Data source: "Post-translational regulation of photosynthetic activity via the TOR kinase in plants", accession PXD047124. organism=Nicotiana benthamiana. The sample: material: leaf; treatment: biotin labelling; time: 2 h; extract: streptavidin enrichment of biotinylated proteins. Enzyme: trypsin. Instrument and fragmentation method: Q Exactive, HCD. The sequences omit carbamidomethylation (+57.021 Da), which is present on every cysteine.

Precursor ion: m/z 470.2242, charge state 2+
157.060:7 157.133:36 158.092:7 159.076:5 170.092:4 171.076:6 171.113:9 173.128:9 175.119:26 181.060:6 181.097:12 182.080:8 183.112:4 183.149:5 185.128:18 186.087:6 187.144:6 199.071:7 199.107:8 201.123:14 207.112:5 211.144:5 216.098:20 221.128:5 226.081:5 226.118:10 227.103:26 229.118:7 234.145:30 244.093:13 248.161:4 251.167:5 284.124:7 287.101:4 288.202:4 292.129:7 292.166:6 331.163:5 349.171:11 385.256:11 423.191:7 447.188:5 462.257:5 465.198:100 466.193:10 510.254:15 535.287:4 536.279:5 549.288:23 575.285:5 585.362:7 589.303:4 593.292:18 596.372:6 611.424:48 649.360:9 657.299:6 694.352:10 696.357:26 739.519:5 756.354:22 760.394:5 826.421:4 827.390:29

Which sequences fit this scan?
NEFSLDSK - secure

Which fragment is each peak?
216.098	a2
226.081	b2-H2O
234.145	y2
244.093	b2
331.163	y3-H2O
349.171	y3
462.257	y4
549.288	y5
696.357	y6

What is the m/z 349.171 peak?
The peak at m/z 349.171 is y3: the last 3 residues (DSK), charge 1+.

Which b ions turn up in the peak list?
b2.

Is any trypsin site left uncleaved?
Missed cleavages: none.